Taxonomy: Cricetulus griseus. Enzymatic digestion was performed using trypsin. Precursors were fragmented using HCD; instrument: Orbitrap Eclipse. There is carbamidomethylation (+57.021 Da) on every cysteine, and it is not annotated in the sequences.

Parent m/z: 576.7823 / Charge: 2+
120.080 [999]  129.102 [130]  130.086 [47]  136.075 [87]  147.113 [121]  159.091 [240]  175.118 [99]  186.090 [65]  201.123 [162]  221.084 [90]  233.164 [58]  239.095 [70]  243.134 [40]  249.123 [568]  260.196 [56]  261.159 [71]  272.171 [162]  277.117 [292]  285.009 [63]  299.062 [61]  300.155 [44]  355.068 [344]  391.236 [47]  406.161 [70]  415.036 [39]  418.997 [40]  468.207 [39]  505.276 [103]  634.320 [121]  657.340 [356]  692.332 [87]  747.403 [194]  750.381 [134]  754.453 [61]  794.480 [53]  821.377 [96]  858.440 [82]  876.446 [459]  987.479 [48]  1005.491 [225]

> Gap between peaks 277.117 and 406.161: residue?
The gap amounts to 129.044; the matching residue is glutamate (E) at residue mass 129.043.

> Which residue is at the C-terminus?
K, lysine.

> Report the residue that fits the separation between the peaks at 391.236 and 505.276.
Spacing 114.040 -> asparagine (N), residue mass 114.043.

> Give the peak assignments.
| m/z | ion |
|---|---|
| 120.080 | imm(F) |
| 249.123 | a2 |
| 876.446 | y7 |
| 277.117 | b2 |
| 1005.491 | y8 |
| 747.403 | y6 |
| 129.102 | y1-H2O |
| 147.113 | y1 |
| 634.320 | y5 |
| 505.276 | y4 |
| 858.440 | y7-H2O |
| 406.161 | b3 |
| 260.196 | y2 |
| 987.479 | y8-H2O |
| 391.236 | y3 |
| 130.086 | y1-NH3 |
| 243.134 | int EL |

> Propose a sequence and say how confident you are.
FEELENMLK, probability 0.99

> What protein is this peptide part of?
Kinectin 1 (Ktn1, A0A8C2MDD5), residues 928 to 936 (not unique: other genes encoding it, 1).